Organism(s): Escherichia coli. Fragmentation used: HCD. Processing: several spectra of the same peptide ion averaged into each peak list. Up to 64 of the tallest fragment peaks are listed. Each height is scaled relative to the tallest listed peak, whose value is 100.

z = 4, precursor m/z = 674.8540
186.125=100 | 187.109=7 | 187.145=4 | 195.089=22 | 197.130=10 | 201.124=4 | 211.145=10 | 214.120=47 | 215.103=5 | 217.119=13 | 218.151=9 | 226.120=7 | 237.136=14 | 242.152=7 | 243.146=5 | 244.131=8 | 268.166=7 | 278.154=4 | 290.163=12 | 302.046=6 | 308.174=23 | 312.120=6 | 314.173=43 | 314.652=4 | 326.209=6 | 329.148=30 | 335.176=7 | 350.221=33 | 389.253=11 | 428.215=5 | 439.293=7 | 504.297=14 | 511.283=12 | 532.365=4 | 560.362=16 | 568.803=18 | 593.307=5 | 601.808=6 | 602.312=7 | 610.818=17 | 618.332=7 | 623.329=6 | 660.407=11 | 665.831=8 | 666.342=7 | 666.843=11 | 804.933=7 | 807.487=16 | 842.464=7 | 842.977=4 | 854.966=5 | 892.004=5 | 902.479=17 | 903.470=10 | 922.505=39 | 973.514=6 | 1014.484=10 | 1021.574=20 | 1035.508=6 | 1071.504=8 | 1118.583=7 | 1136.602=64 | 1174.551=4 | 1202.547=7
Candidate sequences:
  HGIPVIGFGPGKEPEAHAPNEKTWK, probability 0.60
Identified fragments: 902.479 = y7; 973.514 = y8; 195.089 = b2; 308.174 = b3; 504.297 = b5; 290.163 = b3-H2O; 903.470 = y7 isotope